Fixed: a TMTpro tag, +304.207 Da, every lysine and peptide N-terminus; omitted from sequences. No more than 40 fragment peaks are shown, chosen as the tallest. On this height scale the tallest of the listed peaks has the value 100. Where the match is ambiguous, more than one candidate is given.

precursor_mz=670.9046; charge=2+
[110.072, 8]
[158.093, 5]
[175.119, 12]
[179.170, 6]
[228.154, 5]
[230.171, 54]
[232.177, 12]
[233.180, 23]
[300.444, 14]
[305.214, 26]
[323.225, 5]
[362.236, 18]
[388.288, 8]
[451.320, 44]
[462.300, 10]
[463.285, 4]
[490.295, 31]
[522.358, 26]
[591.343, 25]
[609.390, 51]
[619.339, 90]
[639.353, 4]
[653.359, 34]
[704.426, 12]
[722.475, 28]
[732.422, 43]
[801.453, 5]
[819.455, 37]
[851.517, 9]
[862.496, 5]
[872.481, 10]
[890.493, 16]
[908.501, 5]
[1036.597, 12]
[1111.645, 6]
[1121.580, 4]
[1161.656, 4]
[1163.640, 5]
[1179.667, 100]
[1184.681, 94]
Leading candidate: GQEISAK (firm)
Modified residues: only the fixed ones
Elemental formula: C46[13C]14H103N11[15N]4O18
Theoretical neutral mass: 1339.7957 Da
Share of listed intensity explained: 53%
Cleavages seen: 6 of 6
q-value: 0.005
Protein match: Starch-binding domain-containing protein 1 (STBD1, O95210)
Location: 158-164
Protein's organism: Homo sapiens
Precursor neutral mass: 1339.795 Da
Order not shown by the fragments: none
Assignments:
305.214  tag ion
362.236  b1
451.320  y1
462.300  a2
490.295  b2
522.358  y2
591.343  a3
609.390  y3
619.339  b3
704.426  a4
722.475  y4
732.422  b4
819.455  b5
851.517  y5
862.496  a6
872.481  b6-H2O
890.493  b6

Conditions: Taxonomy: Homo sapiens. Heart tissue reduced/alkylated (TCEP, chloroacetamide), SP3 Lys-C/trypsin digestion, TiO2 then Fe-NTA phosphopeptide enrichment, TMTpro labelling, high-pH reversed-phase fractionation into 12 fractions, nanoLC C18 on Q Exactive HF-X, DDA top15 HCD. The protein sample was treated with trypsin for digestion. The measurements were made on Q Exactive HF-X. Processing: isotope clusters collapsed and converted to charge 1; other peaks left as measured.